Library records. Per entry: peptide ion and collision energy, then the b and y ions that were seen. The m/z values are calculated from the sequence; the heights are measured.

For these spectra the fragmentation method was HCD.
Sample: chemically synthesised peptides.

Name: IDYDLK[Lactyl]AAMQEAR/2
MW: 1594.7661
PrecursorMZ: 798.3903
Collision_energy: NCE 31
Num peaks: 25
175.119 649 y1
229.118 634 b2
246.156 396 y2
375.199 246 y3
392.182 139 b3
410.708 21 b6(2+)
488.748 42 y8(2+)
503.257 262 y4
507.209 285 b4
545.290 70 y9(2+)
611.295 45 b10(2+)
620.293 433 b5
634.298 394 y5
684.335 108 y11(2+)
705.335 328 y6
741.848 11 y12(2+)
776.372 999 y7
820.409 111 b6
976.488 634 y8
1089.572 81 y9
1093.523 26 b9
1204.599 349 y10
1221.582 58 b10
1367.662 53 y11
1482.689 40 y12

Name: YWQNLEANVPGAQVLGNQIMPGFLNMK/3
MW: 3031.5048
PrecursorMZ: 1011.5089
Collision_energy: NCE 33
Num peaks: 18
147.113 129 y1
278.153 59 y2
350.150 52 b2
392.196 193 y3
478.208 52 b3
505.280 141 y4
592.251 62 b4
652.349 62 y5
705.336 147 b5
806.423 999 y7
905.415 74 b7
937.463 431 y8
958.000 65 y18(2+)
1050.547 151 y9
1118.526 268 b9
1292.649 91 y11
1349.670 225 y12
1462.755 117 y13

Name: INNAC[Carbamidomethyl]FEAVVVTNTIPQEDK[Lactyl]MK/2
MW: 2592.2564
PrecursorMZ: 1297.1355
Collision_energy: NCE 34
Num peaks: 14
147.113 31 y1
342.177 62 b3
413.214 38 b4
478.269 69 y3
593.296 49 y4
722.339 40 y5
947.450 999 y7
1060.534 51 y8
1161.582 28 y9
1275.625 42 y10
1376.673 65 y11
1475.741 75 y12
1533.737 68 b14
1574.809 40 y13

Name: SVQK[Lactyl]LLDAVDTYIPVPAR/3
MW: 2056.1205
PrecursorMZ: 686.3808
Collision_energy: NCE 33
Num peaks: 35
172.108 3 y3(2+)
175.119 54 y1
187.108 29 b2
246.156 2 y2
258.145 3 b4(2+)
270.169 56 y5(2+)
314.687 1 b5(2+)
315.166 31 b3
326.711 8 y6(2+)
343.209 162 y3
371.229 11 b6(2+)
428.742 12 b7(2+)
442.277 32 y4
464.261 17 b8(2+)
513.795 6 b9(2+)
515.282 86 b4
516.280 21 y9(2+)
539.330 999 y5
621.832 6 b11(2+)
628.366 86 b5
652.414 171 y6
741.451 35 b6
815.477 68 y7
856.477 46 b7
916.525 44 y8
927.515 90 b8
1026.583 38 b9
1031.552 76 y9
1130.620 7 y10
1141.610 6 b10
1201.658 3 y11
1242.658 10 b11
1316.684 5 y12
1405.721 1 b12
1429.769 2 y13

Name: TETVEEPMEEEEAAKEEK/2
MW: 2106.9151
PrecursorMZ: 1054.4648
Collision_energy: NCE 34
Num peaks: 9
147.113 135 y1
231.098 500 b2
332.145 302 b3
533.293 117 y4
560.256 109 b5
675.367 173 y6
689.299 223 b6
1062.495 133 y9
1419.631 999 y12

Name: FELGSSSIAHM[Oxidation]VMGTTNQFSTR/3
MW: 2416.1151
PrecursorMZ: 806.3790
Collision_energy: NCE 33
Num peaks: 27
175.119 228 y1
277.118 999 b2
363.199 111 y3
390.202 56 b3
510.267 132 y4
588.771 36 b11(2+)
638.326 69 y5
732.336 54 b14(2+)
752.369 114 y6
763.348 129 y13(2+)
798.867 76 y14(2+)
853.416 215 y7
855.409 33 y15(2+)
942.441 93 y17(2+)
954.464 215 y8
985.957 39 y18(2+)
1011.485 521 y9
1014.467 231 y19(2+)
1029.500 32 b10
1071.009 208 y20(2+)
1135.531 54 y21(2+)
1142.526 473 y10
1241.594 301 y11
1388.630 145 y12
1463.666 48 b14
1525.689 76 y13
1596.726 56 y14

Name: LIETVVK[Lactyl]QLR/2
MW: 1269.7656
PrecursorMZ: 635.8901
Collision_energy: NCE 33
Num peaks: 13
175.119 363 y1
227.175 322 b2
288.203 74 y2
356.218 56 b3
358.227 35 y5(2+)
416.262 94 y3
457.266 56 b4
616.378 305 y4
715.446 508 y5
814.515 268 y6
915.562 493 y7
1044.605 999 y8
1157.689 60 y9

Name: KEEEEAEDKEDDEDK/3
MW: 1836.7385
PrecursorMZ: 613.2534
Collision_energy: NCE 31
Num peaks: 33
147.113 999 y1
258.145 220 b2
262.140 846 y2
311.122 13 y5(2+)
323.140 27 b5(2+)
387.187 191 b3
391.182 252 y3
423.180 58 b7(2+)
439.691 283 y7(2+)
497.204 515 y8(2+)
506.209 266 y4
516.230 132 b4
597.244 398 y10(2+)
609.262 237 b10(2+)
621.236 700 y5
645.273 201 b5
661.765 78 y11(2+)
666.776 138 b11(2+)
716.310 352 b6
724.289 44 b12(2+)
726.286 130 y12(2+)
750.279 797 y6
788.810 80 b13(2+)
790.808 102 y13(2+)
845.352 254 b7
846.324 651 b14(2+)
855.329 934 y14(2+)
878.374 39 y7
960.379 250 b8
993.401 160 y8
1088.474 31 b9
1122.443 35 y9
1193.480 152 y10

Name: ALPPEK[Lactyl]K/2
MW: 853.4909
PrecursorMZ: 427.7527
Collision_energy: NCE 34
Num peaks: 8
147.113 44 y1
185.128 106 b2
287.166 206 y4(2+)
335.692 742 y5(2+)
347.229 360 y2
476.271 84 y3
573.324 999 y4
670.377 595 y5

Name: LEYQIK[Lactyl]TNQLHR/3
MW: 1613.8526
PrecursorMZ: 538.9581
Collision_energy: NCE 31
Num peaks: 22
156.593 23 y2(2+)
175.119 999 y1
243.134 736 b2
334.185 122 y5(2+)
384.709 73 y6(2+)
406.197 104 b3
424.232 11 b6(2+)
425.262 308 y3
484.767 265 y7(2+)
534.256 75 b4
541.309 302 y8(2+)
553.320 95 y4
595.806 36 b9(2+)
605.339 233 y9(2+)
647.340 28 b5
667.363 439 y5
686.870 427 y10(2+)
751.392 175 y11(2+)
768.411 791 y6
847.456 92 b6
968.527 362 y7
1081.611 325 y8

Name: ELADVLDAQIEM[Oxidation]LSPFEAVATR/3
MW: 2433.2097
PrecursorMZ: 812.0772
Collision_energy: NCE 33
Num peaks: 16
175.119 501 y1
243.134 271 b2
314.171 82 b3
347.204 100 y3
429.198 145 b4
445.740 69 y8(2+)
446.272 94 y4
517.309 161 y5
528.266 94 b5
646.352 83 y6
756.377 74 b7
793.420 86 y7
839.927 360 y15(2+)
890.473 999 y8
955.473 137 b9
977.505 334 y9

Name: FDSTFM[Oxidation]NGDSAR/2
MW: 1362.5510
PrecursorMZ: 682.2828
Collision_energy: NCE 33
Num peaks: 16
175.119 693 y1
246.156 103 y2
263.103 767 b2
333.188 450 y3
350.135 118 b3
383.661 79 y7(2+)
448.215 126 y4
451.182 73 b4
457.195 168 y8(2+)
505.237 443 y5
619.279 999 y6
766.315 721 y7
913.383 463 y8
1014.431 216 y9
1101.463 264 y10
1216.490 103 y11

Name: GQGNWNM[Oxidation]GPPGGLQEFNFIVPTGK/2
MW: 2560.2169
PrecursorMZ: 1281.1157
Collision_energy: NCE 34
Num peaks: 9
147.113 51 y1
186.087 44 b2
204.134 171 y2
305.182 128 y3
402.235 999 y4
501.303 192 y5
543.231 39 b5
1282.563 466 b13
1757.922 50 y17